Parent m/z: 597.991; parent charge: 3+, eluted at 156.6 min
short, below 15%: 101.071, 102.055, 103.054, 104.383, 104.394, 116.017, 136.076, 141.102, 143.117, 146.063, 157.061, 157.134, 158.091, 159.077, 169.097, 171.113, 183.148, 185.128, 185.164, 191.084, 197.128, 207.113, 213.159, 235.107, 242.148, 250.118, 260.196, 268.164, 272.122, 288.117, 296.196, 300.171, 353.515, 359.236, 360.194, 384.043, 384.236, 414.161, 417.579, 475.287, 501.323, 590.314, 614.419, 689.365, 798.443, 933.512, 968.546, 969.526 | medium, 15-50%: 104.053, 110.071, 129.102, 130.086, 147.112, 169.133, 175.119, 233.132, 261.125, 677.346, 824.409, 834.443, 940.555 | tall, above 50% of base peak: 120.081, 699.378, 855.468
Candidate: RVQLSDVGLFSDGTAVK
Estimated probability: 0.99
Chemical formula: C78H130N22O26; Monoisotopic mass: 1790.9527 Da; Share of listed intensity explained: 46%; Backbone bonds with an ion: 9 of 16; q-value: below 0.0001; Stretches of unproven order: R1-Q3, L4-D6, G13-V16
Marked peaks: 120.081 b2-NH3 2+, 855.468 b8, 699.378 b6, 147.112 y1, 677.346 y7, 129.102 y1-H2O, 824.409 y8, 940.555 a9, 130.086 y1-NH3, 968.546 b9, 590.314 y6, 384.236 b3, 475.287 y5, 101.071 imm. Q, 798.443 b7, 272.122 int. DVG

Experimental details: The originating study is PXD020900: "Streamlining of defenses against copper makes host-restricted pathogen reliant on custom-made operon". The specimen is from Bordetella bronchiseptica. The study examines how Bordetella species cope with copper excess. Bacteria grown in Stainer-Scholte medium with or without 2 mM CuSO4 were analysed by shotgun proteomics of soluble and insoluble fractions to find copper-induced proteins. Experimental condition: material: cells; medium: Stainer-Scholte medium. Digestion protease: trypsin. Analysis was carried out on Q Exactive.